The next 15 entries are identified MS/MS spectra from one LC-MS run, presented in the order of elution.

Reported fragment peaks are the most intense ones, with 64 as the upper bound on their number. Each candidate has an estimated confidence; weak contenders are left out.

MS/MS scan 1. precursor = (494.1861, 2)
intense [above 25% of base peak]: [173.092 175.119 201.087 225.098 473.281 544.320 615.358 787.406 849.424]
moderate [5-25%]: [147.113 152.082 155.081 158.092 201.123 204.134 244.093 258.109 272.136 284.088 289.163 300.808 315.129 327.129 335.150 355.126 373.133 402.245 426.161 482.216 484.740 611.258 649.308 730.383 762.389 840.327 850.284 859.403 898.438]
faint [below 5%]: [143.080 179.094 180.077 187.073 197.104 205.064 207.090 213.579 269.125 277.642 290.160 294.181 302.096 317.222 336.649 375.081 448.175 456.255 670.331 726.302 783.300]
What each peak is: 175.119 -> y1; 335.150 -> y2; 482.216 -> y3; 611.258 -> y4; 783.300 -> y6; 840.327 -> y7; 205.064 -> b2; 158.092 -> y1-NH3
Candidates:
1) M[Oxidation]GGDEFC[Carbamidomethyl]R (fairly confident)
Mass error: -1.0 ppm; Cleavages seen: 6 of 7

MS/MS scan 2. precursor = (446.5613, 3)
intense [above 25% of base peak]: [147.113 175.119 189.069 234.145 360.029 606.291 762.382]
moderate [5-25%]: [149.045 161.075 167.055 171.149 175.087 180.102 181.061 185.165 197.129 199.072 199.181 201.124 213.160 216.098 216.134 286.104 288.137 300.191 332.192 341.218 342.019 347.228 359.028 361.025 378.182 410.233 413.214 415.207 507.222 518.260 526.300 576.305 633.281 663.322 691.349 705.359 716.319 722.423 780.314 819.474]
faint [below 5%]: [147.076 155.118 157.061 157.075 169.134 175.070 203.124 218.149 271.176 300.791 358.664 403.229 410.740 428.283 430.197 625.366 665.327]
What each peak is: 147.113 -> y1; 413.214 -> y3; 526.300 -> y4; 625.366 -> y5; 722.423 -> y6; 819.474 -> y7; 216.098 -> b2; 199.072 -> b2-NH3; 286.104 -> b3-NH3
Candidates:
1) SQSSEPPVIHEK (fairly confident)
Mass error: -0.2 ppm; Cleavages seen: 7 of 11; Organism: Rattus norvegicus

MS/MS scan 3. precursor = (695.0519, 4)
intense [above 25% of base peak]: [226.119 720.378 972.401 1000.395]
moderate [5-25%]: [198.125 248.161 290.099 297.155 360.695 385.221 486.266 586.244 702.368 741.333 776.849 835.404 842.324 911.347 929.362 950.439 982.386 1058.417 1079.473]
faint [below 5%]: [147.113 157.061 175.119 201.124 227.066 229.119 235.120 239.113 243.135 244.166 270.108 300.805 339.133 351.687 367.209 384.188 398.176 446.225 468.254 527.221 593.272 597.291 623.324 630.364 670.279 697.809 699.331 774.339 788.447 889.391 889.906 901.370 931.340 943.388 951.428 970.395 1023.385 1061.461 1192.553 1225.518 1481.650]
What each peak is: 147.113 -> y1; 248.161 -> y2; 385.221 -> y3; 486.266 -> y4; 623.324 -> y5; 720.378 -> y6; 360.695 -> y6^2+; 835.404 -> y7; 950.439 -> y8; 1079.473 -> y9; 1192.553 -> y10; 697.809 -> y12^2+; 1481.650 -> y13; 741.333 -> y13^2+; 776.849 -> y14^2+; 889.391 -> y16^2+; 593.272 -> y16^3+; 227.066 -> b2; 670.279 -> b6; 842.324 -> b8; 929.362 -> b9; 1000.395 -> b10; 1225.518 -> b12; 367.209 -> y3-H2O; 468.254 -> y4-H2O; 235.120 -> y4-NH3^2+; 702.368 -> y6-H2O; 351.687 -> y6-H2O^2+; 1061.461 -> y9-H2O; 911.347 -> b9-H2O; 982.386 -> b10-H2O; 270.108 -> a3; 901.370 -> a9; 972.401 -> a10; 198.125 -> internal PQ-CO; 201.124 -> internal DL-CO; 226.119 -> internal PQ; 229.119 -> internal DL; 239.113 -> internal HT; 243.135 -> internal LE; 290.099 -> internal SSD; 297.155 -> internal APQ; 384.188 -> internal SAPQ; 586.244 -> internal PQASSD
Candidates:
1) [Gln->pyro-Glu]-QDASERGDSAPQASSDLEDDPHTHTK (confident)
Mass error: -0.8 ppm; Cleavages seen: 18 of 25; Organism: Rattus norvegicus

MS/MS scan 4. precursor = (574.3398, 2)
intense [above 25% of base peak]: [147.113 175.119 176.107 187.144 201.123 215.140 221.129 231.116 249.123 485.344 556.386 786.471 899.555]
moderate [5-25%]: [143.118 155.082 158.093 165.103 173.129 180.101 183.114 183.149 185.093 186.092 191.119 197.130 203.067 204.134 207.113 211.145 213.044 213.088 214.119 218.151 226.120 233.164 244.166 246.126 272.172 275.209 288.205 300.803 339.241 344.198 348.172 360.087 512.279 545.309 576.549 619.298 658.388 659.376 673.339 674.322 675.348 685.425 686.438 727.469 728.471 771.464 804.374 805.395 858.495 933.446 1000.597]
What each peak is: 147.113 -> y1; 275.209 -> y2; 485.344 -> y4; 556.386 -> y5; 685.425 -> y6; 786.471 -> y7; 899.555 -> y8; 1000.597 -> y9; 249.123 -> b2; 231.116 -> b2-H2O; 344.198 -> b3-H2O; 221.129 -> a2; 183.149 -> internal PI-CO; 187.144 -> internal TI-CO; 197.130 -> internal TI-H2O; 211.145 -> internal PI; 215.140 -> internal TI; 339.241 -> internal PIK
Candidates:
1) FTITEAPIKK (confident)
Mass error: +0.2 ppm; Cleavages seen: 8 of 9; Organism: Rattus norvegicus

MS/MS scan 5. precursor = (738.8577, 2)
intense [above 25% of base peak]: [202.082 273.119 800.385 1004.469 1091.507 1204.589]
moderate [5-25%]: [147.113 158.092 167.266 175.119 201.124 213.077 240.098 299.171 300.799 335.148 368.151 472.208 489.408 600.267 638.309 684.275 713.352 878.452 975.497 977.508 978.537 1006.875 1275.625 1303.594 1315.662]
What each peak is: 175.119 -> y1; 335.148 -> y2; 472.208 -> y3; 600.267 -> y4; 713.352 -> y5; 800.385 -> y6; 1004.469 -> y8; 1091.507 -> y9; 1204.589 -> y10; 1275.625 -> y11; 202.082 -> b2; 273.119 -> b3; 158.092 -> y1-NH3; 201.124 -> internal LS; 299.171 -> internal NAL
Candidates:
1) SNALSGFSLQHC[Carbamidomethyl]R (confident)
Mass error: +4.7 ppm; Cleavages seen: 10 of 12; Organism: Rattus norvegicus

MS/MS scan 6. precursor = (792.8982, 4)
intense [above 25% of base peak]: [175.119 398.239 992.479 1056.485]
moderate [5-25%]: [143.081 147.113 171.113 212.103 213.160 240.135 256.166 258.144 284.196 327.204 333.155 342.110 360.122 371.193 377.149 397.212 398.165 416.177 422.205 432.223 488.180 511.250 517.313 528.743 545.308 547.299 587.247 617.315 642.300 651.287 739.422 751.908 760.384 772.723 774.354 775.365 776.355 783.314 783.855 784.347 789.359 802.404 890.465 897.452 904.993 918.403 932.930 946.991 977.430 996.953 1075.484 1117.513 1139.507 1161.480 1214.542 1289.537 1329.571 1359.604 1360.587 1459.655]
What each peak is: 175.119 -> y1; 617.315 -> y5; 789.359 -> y7; 918.403 -> y8; 1161.480 -> y10; 1289.537 -> y11; 1360.587 -> y12; 1459.655 -> y13; 739.422 -> b7; 904.993 -> b17^2+
Candidates:
1) RLNGVQAHELGLVNHAVAQNEEGDAAYHR (fairly confident)
Mass error: +0.9 ppm; Cleavages seen: 9 of 28; Organism: Rattus norvegicus
Apparently also in the isolation window: AALDGTPGM[Oxidation]IGYGM[Oxidation]AK [z=2] - 143.081 -> b2; 147.113 -> y1; 256.166 -> b3; 371.193 -> b4; 422.205 -> y4; 1056.485 -> y10; 1329.571 -> y13

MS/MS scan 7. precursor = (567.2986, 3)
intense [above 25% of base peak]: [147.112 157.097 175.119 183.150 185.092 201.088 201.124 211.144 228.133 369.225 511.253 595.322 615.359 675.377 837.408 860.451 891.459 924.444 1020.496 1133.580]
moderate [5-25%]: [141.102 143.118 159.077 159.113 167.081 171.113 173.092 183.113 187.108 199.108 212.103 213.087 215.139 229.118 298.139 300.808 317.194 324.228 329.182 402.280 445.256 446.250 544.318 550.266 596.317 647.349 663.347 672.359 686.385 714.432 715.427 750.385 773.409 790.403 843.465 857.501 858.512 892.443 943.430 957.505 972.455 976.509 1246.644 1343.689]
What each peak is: 175.119 -> y1; 402.280 -> y3; 675.377 -> y6; 790.403 -> y7; 891.459 -> y8; 1020.496 -> y9; 1133.580 -> y10; 1246.644 -> y11; 672.359 -> y12^2+; 157.097 -> b2; 228.133 -> b3; 329.182 -> y6-H2O^2+; 663.347 -> y12-H2O^2+; 298.139 -> internal AEP; 324.228 -> internal PLL
Candidates:
1) GVAEPLLETDTGDKVR (confident)
Mass error: -2.9 ppm; Cleavages seen: 11 of 15; Organism: Rattus norvegicus

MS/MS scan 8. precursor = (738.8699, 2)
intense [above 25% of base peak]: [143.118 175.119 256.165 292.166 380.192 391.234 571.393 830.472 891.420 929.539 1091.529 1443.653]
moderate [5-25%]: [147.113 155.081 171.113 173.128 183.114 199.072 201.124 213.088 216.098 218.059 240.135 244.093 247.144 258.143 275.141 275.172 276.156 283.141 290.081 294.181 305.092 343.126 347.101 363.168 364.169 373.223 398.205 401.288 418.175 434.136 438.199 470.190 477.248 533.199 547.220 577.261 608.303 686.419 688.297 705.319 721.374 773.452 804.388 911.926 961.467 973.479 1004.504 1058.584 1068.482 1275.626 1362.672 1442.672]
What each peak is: 147.113 -> y1; 276.156 -> y2; 577.261 -> y4; 705.319 -> y5; 804.388 -> y6; 891.420 -> y7; 1004.504 -> y8; 1091.529 -> y9; 171.113 -> b2; 258.143 -> b3; 688.297 -> y5-NH3; 240.135 -> b3-H2O; 143.118 -> a2
Candidates:
1) GLSQSLSVQWDEK (confident)
Mass error: -0.3 ppm; Cleavages seen: 10 of 12; Organism: Rattus norvegicus

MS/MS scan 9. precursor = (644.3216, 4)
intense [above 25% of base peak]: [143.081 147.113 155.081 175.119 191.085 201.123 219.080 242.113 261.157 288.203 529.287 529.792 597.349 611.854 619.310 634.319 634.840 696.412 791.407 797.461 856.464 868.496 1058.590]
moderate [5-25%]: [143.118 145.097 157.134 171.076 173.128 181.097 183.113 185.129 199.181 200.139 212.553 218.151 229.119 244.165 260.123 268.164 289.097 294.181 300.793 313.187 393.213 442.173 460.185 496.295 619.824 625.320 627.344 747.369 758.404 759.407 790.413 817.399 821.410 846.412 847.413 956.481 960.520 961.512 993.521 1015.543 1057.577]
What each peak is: 147.113 -> y1; 294.181 -> y2; 261.157 -> y5^2+; 759.407 -> y7; 856.464 -> y8; 993.521 -> y9; 619.310 -> y16^3+; 219.080 -> b2; 758.404 -> y14-NH3^2+; 460.185 -> b5-H2O; 191.085 -> a2; 242.113 -> internal STA-H2O; 260.123 -> internal STA; 313.187 -> internal ALQ
Candidates:
1) SMSTALQYC[Carbamidomethyl]QQGLIHPHTGAVFK (fairly confident)
Mass error: +2.1 ppm; Cleavages seen: 8 of 22

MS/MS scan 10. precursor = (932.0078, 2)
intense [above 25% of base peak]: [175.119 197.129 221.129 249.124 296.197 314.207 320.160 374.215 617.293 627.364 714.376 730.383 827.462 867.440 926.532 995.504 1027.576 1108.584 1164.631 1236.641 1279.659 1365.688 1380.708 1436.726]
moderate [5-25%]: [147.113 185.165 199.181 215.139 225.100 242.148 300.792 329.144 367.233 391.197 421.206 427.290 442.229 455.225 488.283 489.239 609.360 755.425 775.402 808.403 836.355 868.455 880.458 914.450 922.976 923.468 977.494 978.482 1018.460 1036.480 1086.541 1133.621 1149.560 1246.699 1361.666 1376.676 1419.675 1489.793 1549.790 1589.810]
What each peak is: 175.119 -> y1; 374.215 -> y3; 489.239 -> y4; 617.293 -> y5; 730.383 -> y6; 867.440 -> y7; 995.504 -> y8; 1108.584 -> y9; 1236.641 -> y10; 1365.688 -> y11; 1436.726 -> y12; 1549.790 -> y13; 775.402 -> y13^2+; 215.139 -> b2; 314.207 -> b3; 427.290 -> b4; 627.364 -> b6; 755.425 -> b7; 1133.621 -> b10; 1246.699 -> b11; 1489.793 -> b13; 977.494 -> y8-H2O; 978.482 -> y8-NH3; 1419.675 -> y12-NH3; 197.129 -> b2-H2O; 296.197 -> b3-H2O; 609.360 -> b6-H2O; 242.148 -> internal QI; 329.144 -> internal AEQ; 442.229 -> internal IAEQ
Candidates:
1) LTVIAEQIQHLQDQAR (confident)
Mass error: +0.0 ppm; Cleavages seen: 13 of 15; Organism: Rattus norvegicus

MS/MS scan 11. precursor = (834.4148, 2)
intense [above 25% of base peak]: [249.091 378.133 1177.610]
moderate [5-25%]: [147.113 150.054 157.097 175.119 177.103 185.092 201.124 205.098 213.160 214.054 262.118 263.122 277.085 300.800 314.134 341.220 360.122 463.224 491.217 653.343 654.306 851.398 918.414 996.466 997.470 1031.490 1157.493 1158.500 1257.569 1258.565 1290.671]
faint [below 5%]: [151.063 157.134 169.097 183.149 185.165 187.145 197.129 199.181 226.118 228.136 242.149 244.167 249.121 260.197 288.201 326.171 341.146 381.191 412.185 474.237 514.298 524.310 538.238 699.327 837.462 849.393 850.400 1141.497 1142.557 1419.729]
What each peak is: 147.113 -> y1; 260.197 -> y2; 524.310 -> y4; 653.343 -> y5; 837.462 -> y7; 1177.610 -> y10; 1419.729 -> y12; 249.091 -> b2; 378.133 -> b3; 491.217 -> b4; 185.092 -> b2-CH4SO; 314.134 -> b3-CH4SO; 360.122 -> b3-H2O; 997.470 -> b9-H2O; 463.224 -> a4; 226.118 -> internal PQ; 277.085 -> internal M[Oxidation]E; 341.146 -> internal PQD; 412.185 -> internal PQDA; 654.306 -> internal PQDALE
Candidates:
1) TM[Oxidation]EIPQDALETYLK (confident)
Mass error: +1.6 ppm; Cleavages seen: 8 of 13

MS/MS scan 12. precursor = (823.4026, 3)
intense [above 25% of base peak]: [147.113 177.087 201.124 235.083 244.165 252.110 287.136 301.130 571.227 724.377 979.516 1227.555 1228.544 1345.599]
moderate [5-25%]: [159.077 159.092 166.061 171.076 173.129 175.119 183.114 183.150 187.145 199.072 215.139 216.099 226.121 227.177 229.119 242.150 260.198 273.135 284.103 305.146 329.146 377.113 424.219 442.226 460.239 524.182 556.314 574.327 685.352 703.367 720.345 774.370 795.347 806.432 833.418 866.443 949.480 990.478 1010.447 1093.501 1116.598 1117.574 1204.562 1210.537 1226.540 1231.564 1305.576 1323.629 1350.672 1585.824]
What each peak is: 147.113 -> y1; 260.198 -> y2; 866.443 -> y8; 979.516 -> y9; 1116.598 -> y10; 1585.824 -> y14; 949.480 -> y17^2+; 252.110 -> b2; 571.227 -> b5; 1093.501 -> b10; 235.083 -> b2-NH3
Candidates:
1) NHGFDPQSPLC[Carbamidomethyl]VHIMMSGTVIK (fairly confident)
Mass error: +2.0 ppm; Cleavages seen: 9 of 21

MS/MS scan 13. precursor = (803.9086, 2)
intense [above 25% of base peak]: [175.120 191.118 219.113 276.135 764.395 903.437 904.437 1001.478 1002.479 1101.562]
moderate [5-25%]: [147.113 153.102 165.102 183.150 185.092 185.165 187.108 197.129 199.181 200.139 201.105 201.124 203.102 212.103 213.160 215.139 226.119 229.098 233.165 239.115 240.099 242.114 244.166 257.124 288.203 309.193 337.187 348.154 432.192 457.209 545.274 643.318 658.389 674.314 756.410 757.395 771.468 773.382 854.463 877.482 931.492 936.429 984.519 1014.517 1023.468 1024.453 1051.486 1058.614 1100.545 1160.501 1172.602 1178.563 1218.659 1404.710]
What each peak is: 175.120 -> y1; 658.389 -> y5; 771.468 -> y6; 1058.614 -> y9; 1218.659 -> y10; 1404.710 -> y12; 203.102 -> b2; 185.092 -> b2-H2O; 242.114 -> b3-H2O
Candidates:
1) TTGEC[Carbamidomethyl]SSLIQLLER (fairly confident)
Mass error: -0.4 ppm; Cleavages seen: 6 of 13

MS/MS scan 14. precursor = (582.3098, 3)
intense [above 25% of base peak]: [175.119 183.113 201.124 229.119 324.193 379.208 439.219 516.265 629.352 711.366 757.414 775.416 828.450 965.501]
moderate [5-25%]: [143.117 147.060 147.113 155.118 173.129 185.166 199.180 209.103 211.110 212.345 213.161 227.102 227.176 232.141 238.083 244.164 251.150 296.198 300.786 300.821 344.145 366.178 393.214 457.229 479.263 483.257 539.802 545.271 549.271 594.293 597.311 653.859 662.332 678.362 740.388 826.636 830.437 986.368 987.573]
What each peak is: 175.119 -> y1; 232.141 -> y2; 379.208 -> y3; 516.265 -> y4; 629.352 -> y5; 757.414 -> y6; 828.450 -> y7; 965.501 -> y8; 483.257 -> y8^2+; 539.802 -> y9^2+; 597.311 -> y10^2+; 653.859 -> y11^2+; 711.366 -> y12^2+; 211.110 -> b2; 324.193 -> b3; 439.219 -> b4; 740.388 -> y6-NH3; 183.113 -> a2; 296.198 -> a3; 185.166 -> internal VL-CO; 201.124 -> internal LD-CO; 209.103 -> internal HA; 213.161 -> internal VL; 229.119 -> internal LD; 251.150 -> internal LH; 344.145 -> internal DID; 366.178 -> internal DLH; 457.229 -> internal LDID; 479.263 -> internal IDLH
Candidates:
1) [Gln->pyro-Glu]-QVLDIDLHAQIHFGR (confident)
Mass error: +1.1 ppm; Cleavages seen: 13 of 14; Organism: Rattus norvegicus

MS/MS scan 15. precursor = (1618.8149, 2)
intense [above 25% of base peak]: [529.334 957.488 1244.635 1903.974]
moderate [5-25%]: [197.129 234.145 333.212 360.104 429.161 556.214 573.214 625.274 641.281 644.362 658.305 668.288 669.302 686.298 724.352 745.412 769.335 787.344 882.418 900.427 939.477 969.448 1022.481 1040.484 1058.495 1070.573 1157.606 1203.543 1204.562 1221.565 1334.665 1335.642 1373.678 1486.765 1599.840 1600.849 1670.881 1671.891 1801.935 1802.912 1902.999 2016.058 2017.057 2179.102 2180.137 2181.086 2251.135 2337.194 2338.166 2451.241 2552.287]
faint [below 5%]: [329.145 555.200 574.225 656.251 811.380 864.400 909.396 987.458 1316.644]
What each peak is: 234.145 -> y2; 333.212 -> y3; 529.334 -> y5; 644.362 -> y6; 745.412 -> y7; 957.488 -> y9; 1070.573 -> y10; 1157.606 -> y11; 1244.635 -> y12; 1373.678 -> y13; 1486.765 -> y14; 1599.840 -> y15; 1670.881 -> y16; 1801.935 -> y17; 2016.058 -> y19; 2179.102 -> y20; 2337.194 -> y22; 329.145 -> b4; 573.214 -> b6; 686.298 -> b7; 787.344 -> b8; 900.427 -> b9; 987.458 -> b10; 1058.495 -> b11; 1221.565 -> b12; 1334.665 -> b13; 939.477 -> y9-H2O; 555.200 -> b6-H2O; 668.288 -> b7-H2O; 769.335 -> b8-H2O; 882.418 -> b9-H2O; 969.448 -> b10-H2O; 1040.484 -> b11-H2O; 1203.543 -> b12-H2O; 1316.644 -> b13-H2O; 658.305 -> a7; 197.129 -> internal PV; 360.104 -> internal DDE; 429.161 -> internal PDTD; 1600.849 -> y15 13C; 1671.891 -> y16 13C; 2017.057 -> y19 13C
Candidates:
1) GGVDDEITLSAYITMALLESSLPDTDPVVSK (confident)
Mass error: +2.9 ppm; Cleavages seen: 23 of 30

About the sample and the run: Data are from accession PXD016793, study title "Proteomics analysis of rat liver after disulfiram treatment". organism=Rattus norvegicus. Experimental condition: strain: Sprague-Dawley; material: liver; treatment: disulfiram; dose: 100 mg/kg body weight; medium: standard diet; time: 12 weeks. Digestion of the proteins employed trypsin. Spectra from Q Exactive, fragmentation method HCD.